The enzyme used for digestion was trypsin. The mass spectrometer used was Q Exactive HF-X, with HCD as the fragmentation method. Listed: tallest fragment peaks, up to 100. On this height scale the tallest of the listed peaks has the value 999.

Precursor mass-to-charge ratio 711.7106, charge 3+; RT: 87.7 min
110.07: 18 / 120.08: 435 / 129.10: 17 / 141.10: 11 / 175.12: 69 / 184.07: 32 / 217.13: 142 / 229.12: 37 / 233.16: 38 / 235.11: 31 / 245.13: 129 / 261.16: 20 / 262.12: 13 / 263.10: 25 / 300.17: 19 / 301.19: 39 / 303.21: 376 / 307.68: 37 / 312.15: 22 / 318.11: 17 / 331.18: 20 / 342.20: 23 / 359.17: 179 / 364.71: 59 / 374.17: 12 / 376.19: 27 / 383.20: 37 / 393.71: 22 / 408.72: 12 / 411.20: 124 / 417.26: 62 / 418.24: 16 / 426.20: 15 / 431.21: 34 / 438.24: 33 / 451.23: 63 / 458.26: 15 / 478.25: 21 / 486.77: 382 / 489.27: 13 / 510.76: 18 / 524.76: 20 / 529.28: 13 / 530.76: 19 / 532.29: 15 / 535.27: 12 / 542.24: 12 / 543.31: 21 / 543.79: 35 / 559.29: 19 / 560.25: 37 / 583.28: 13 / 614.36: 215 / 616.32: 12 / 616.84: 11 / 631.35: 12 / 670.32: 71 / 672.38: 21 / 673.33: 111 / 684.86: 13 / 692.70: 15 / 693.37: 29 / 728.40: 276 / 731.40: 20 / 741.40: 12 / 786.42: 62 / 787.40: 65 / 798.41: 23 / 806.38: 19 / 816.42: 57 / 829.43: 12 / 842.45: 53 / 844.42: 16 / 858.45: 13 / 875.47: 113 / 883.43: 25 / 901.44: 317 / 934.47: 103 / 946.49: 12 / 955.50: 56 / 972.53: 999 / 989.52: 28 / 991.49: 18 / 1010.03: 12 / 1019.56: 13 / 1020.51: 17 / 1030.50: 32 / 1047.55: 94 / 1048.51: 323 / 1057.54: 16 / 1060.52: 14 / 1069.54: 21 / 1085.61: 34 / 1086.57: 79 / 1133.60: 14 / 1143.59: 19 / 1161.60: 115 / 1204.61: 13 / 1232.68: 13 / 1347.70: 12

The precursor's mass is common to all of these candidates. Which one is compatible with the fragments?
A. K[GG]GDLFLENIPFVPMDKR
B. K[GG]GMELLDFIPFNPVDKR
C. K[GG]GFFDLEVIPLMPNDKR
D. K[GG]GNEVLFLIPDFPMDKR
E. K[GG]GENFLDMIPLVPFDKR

B
A count of matched b and y ions gives 6 for A, 28 for B, 6 for C, 6 for D and 5 for E.

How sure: 99%
Interpreted peaks: 120.08: imm. F | 175.12: y1 | 217.13: PF-CO internal | 229.12: LD internal | 233.16: FI-CO internal | 235.11: DF-CO internal | 245.13: PF internal | 261.16: FI internal | 262.12: FN internal | 263.10: DF internal | 300.17: b2 | 303.21: y2 | 307.68: y5²⁺ | 312.15: PVD internal | 318.11: GME internal | 342.20: LLD internal | 359.17: PFN internal | 364.71: y6²⁺ | 374.17: MEL internal | 376.19: LDF internal | 393.71: b6²⁺ | 418.24: y3 | 426.20: NPVD internal | 431.21: b3 | 438.24: y7²⁺ | 451.23: b7²⁺ | 478.25: y8-NH3²⁺ | 486.77: y8²⁺ | 489.27: LLDF internal | 524.76: b8²⁺ | 542.24: b4-H2O | 543.31: y9²⁺ | 560.25: b4 | 614.36: y5 | 616.84: y10²⁺ | 670.32: PFNPVD internal | 673.33: b5 | 728.40: y6 | 786.42: b6 | 858.45: b14²⁺ | 875.47: y7 | 883.43: b7-H2O | 901.44: b7 | 955.50: y8-NH3 | 972.53: y8 | 1020.51: a8 | 1030.50: b8-H2O | 1048.51: b8 | 1085.61: y9 | 1133.60: a9 | 1143.59: b9-H2O | 1161.60: b9 | 1232.68: y10 | 1347.70: y11